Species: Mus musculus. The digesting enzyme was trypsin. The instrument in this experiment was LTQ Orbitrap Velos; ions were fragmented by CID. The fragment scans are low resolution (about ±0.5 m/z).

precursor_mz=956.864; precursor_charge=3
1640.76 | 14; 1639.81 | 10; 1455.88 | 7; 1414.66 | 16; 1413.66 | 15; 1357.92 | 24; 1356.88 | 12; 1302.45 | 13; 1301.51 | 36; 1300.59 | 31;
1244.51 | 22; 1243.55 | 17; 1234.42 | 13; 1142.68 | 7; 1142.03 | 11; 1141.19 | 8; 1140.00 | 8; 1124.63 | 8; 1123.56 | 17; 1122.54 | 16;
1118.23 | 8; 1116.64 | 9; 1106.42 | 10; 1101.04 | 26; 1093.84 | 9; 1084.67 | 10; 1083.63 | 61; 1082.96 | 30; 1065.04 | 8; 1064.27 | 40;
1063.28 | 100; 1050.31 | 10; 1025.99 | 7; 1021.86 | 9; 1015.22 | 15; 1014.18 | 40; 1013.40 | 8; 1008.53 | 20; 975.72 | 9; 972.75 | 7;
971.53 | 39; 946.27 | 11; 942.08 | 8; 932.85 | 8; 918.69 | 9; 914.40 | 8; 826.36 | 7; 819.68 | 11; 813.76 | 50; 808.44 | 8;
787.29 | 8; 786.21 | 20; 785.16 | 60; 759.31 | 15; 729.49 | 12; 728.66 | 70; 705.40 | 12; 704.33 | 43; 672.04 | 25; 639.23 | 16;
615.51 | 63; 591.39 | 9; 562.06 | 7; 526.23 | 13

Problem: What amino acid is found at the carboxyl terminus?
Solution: That is arginine (R).

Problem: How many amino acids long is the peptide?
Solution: Length: 21 residues.

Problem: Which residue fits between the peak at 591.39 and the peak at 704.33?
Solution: The match is leucine or isoleucine (L/I): gap 112.94, residue mass 113.08.

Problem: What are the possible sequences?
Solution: [TMT6plex]-EVEGLK[TMT6plex]DLLLGPC[Nethylmaleimide]VDLPMTSR, probability 0.99

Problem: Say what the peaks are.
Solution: y5 (591.39), b7^2+ (615.51), b8^2+ (672.04), y6 (704.33), y6 M+1 (705.40), b9^2+ (728.66), b10^2+ (785.16), b11^2+ (813.76), y8 (918.69), b14^2+ (1025.99), b15^2+ (1082.96), b16^2+ (1140.00), y18^2+ (1142.03), y10 (1243.55), y11 (1300.59), y12 (1413.66), y12 M+1 (1414.66), b9 (1455.88), y14 (1639.81)

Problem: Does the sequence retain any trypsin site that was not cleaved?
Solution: The chain stayed uncut after K6, which makes 1.

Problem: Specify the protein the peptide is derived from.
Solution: Rho guanine nucleotide exchange factor 2 (Arhgef2, Q60875), residues 662 to 682.